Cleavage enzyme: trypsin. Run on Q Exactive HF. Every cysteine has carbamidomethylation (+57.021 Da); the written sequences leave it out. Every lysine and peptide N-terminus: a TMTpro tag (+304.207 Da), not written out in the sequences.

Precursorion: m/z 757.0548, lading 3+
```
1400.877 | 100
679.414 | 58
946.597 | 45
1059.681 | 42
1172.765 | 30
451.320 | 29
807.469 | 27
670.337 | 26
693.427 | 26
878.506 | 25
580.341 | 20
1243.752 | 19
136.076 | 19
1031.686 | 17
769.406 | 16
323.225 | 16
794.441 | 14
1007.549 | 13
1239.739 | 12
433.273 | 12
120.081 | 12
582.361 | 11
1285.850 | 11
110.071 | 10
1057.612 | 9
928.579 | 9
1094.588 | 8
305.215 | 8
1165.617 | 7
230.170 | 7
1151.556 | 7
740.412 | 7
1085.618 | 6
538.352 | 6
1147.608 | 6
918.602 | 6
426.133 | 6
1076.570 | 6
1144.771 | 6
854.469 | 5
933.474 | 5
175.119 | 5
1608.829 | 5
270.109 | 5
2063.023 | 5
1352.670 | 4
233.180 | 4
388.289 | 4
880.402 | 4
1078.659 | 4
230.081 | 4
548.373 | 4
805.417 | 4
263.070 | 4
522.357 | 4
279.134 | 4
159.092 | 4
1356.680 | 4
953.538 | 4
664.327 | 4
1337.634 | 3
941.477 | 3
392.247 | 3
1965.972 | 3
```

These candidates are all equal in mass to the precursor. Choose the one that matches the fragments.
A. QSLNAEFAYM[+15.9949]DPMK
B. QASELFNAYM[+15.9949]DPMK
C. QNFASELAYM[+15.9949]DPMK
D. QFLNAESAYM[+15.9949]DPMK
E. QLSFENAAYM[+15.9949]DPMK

Which one? D, QFLNAESAYM[+15.9949]DPMK. Matching b and y ions: 8 for A, 8 for B, 8 for C, 13 for D and 8 for E.

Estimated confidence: 99%
Peaks accounted for: imm. F = 120.081 | imm. Y = 136.076 | whole tag = 305.215 | internal-YM[+15.9949]D = 426.133 | b1+ = 433.273 | y1+ = 451.320 | b2+ = 580.341 | y2+ = 582.361 | y3+ = 679.414 | b3+ = 693.427 | y4+ = 794.441 | b4+ = 807.469 | b5+ = 878.506 | y5+ = 941.477 | b6+ = 1007.549 | b7-H2O+ = 1076.570 | b7+ = 1094.588 | b8-H2O+ = 1147.608 | b8+ = 1165.617